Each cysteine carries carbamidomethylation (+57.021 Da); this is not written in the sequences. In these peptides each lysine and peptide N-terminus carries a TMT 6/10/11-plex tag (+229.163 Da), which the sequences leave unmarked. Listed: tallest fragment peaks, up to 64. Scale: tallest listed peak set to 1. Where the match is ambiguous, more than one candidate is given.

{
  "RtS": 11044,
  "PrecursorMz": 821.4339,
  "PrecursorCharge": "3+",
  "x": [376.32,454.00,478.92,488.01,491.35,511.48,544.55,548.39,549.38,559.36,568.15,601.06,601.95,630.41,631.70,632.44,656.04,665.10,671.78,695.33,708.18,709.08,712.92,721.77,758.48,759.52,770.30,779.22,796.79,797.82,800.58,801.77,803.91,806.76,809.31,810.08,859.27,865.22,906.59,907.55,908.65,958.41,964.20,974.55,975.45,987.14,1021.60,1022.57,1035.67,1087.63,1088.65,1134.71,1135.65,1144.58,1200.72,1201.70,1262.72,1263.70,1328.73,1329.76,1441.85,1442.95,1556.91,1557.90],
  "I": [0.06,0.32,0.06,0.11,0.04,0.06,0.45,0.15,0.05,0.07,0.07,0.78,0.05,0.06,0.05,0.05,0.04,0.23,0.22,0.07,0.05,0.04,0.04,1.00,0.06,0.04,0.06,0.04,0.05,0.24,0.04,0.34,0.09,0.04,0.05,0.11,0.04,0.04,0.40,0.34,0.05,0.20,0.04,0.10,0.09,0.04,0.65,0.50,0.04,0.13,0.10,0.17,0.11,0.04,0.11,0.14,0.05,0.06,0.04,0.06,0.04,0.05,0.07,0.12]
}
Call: DDVAQTDLLQIDPNFGS[Formyl]K [probable, 90%]
Error: +2.3 ppm | Explained intensity: 69% | Backbone bonds with an ion: 13 of 17 | Organism: Homo sapiens | Measured neutral mass: 2461.280 Da
Ions assigned: b11^2+ at 721.77, b9^2+ at 601.06, y7 at 1021.60, y7 isotope at 1022.57, b8^2+ at 544.55, y6 at 906.59, y6^2+ at 454.00, b10^2+ at 665.10, b15^2+ at 958.41, y8 at 1134.71, y3 at 548.39, b8 at 1087.63, b9 at 1200.72, y8 isotope at 1135.65, b7^2+ at 488.01, b7 at 974.55, b8 isotope at 1088.65, y4 at 695.33, b12 at 1556.91, b3 at 559.36, y7^2+ at 511.48, y1 at 376.32, b4 at 630.41, b5 at 758.48, y9 at 1262.72, y3 isotope at 549.38, b10 at 1328.73, b10-H2O^2+ at 656.04, b12^2+ at 779.22, b11 at 1441.85, y2 at 491.35

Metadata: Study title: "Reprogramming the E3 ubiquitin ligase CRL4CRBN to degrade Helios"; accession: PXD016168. Source organism: Homo sapiens. The sample: run type: fraction series; strain: Jurkat; material: cells; health: T-cell acute lymphoblastic leukemia cell line; time: 4 hours; tmt channels: vehicle (DMSO) x3, ALV1 1 µM, ALV2 1 µM; fraction: 21. Digestion: trypsin. For these measurements the instrument was Orbitrap Fusion Lumos and fragmentation was done by CID. The fragment scans are low resolution (about ±0.5 m/z).